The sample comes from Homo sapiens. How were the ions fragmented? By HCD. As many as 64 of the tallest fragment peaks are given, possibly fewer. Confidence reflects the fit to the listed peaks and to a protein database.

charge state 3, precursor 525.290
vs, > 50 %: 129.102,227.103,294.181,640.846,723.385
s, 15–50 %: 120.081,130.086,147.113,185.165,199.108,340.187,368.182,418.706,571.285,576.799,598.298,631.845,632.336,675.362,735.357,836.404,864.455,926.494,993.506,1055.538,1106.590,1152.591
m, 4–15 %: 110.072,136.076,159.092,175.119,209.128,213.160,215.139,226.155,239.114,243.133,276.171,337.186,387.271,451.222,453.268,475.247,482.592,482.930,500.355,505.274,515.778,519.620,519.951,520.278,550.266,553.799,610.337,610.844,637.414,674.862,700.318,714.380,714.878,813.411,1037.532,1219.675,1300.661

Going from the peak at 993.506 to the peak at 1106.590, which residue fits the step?
gap=113.084; residue=leucine or isoleucine (L/I); residue mass=113.084

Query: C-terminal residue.
Lysine, K.

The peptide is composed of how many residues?
13 residues long.

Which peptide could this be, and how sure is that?
KPELLEGIREDFK, secure

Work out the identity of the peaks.
147.113 → y1
294.181 → y2
864.455 → y7
993.506 → y8
1106.590 → y9
553.799 → y9 2+
1219.675 → y10
610.337 → y10 2+
674.862 → y11 2+
723.385 → y12 2+
482.592 → y12 3+
226.155 → b2
640.846 → b11 2+
714.380 → b12 2+
129.102 → y1-H2O
130.086 → y1-NH3
276.171 → y2-H2O
714.878 → y12-NH3 2+
209.128 → b2-NH3
337.186 → b3-H2O
631.845 → b11-H2O 2+
632.336 → b11-NH3 2+
519.620 → precursor-NH3 3+
199.108 → int. PE-CO
215.139 → int. EL-CO
227.103 → int. PE
243.133 → int. EL
340.187 → int. PEL
453.268 → int. PELL
120.081 → immonium F
482.930 → y12 3+ isotope
519.951 → precursor-NH3 3+ isotope
610.844 → y10 2+ isotope
675.362 → y11 2+ isotope